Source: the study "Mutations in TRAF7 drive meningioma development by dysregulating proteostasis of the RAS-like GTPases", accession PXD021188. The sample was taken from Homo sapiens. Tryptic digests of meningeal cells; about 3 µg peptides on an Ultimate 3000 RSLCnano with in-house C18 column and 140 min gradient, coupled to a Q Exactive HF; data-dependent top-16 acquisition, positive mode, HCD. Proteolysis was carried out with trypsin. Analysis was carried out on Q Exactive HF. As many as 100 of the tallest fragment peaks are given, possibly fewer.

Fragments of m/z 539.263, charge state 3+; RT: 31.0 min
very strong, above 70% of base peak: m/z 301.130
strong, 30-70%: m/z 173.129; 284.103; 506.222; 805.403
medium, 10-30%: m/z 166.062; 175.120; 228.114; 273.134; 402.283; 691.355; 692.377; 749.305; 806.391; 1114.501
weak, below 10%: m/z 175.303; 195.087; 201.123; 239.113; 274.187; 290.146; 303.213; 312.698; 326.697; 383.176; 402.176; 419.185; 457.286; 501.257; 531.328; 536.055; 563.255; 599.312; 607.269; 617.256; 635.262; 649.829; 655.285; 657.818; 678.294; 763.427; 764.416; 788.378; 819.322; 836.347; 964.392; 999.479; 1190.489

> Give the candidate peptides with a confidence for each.
LRRPEGASNESERD, probability 0.99

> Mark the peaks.
290.15 y2, 326.70 b5^2, 419.19 y3, 506.22 y4, 617.26 y5-18, 635.26 y5, 692.38 b6-17, 749.31 y6, 763.43 b7-17, 819.32 y7-17, 836.35 y7, 964.39 y9, 1190.49 y11